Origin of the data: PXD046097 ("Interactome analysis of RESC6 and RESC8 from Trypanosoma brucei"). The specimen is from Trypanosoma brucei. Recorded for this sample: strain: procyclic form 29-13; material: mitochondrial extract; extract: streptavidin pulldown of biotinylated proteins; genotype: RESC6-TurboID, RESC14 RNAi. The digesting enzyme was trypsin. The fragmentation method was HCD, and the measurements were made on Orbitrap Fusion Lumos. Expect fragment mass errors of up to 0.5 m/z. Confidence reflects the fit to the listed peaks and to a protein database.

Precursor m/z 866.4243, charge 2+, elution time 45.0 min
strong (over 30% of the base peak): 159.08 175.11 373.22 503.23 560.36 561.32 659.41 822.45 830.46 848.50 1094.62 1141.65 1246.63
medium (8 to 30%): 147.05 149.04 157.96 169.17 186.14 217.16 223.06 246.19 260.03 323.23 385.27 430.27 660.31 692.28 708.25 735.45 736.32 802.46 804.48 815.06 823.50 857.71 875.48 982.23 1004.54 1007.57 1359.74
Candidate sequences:
1. LMQIENEENHSLFK 60%
2. something unlisted 40%
Measured neutral mass: 1730.834 Da
Assigned peaks: 147.05 is y1, 217.16 is a2, 373.22 is b3, 735.45 is y12-18^2, 857.71 is p-18^2, 1246.63 is y10, 1359.74 is y11